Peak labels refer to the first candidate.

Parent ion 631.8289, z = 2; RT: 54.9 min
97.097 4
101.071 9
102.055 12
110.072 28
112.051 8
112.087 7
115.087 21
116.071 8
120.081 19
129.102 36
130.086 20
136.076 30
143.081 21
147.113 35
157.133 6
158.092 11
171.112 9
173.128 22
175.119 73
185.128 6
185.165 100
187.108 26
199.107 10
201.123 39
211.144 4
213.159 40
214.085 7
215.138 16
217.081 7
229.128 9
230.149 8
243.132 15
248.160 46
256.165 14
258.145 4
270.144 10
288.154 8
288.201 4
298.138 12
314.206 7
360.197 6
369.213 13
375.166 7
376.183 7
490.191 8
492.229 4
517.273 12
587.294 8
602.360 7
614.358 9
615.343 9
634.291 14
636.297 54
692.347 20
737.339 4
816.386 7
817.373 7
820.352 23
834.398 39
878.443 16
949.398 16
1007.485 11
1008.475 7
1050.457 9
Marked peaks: 102.055 (E immonium), 115.087 (a2+), 129.102 (y1-H2O+), 130.086 (y1-NH3+), 143.081 (b2+), 147.113 (y1+), 230.149 (y2-H2O+), 248.160 (y2+), 256.165 (b3+), 492.229 (y4+), 692.347 (y6+), 878.443 (y7+), 1007.485 (y8+)
Sequences that fit: {"AALEK[+58.0055]SLEDTK": "leaning"}
Observed mass: 1261.643 Da

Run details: Sample conditions: material: archaeological vase residue (pulverized pottery); extract: SDS digest with trypsin (S-Trap). Proteolysis: trypsin. Precursors were fragmented using HCD; instrument: Q Exactive Plus.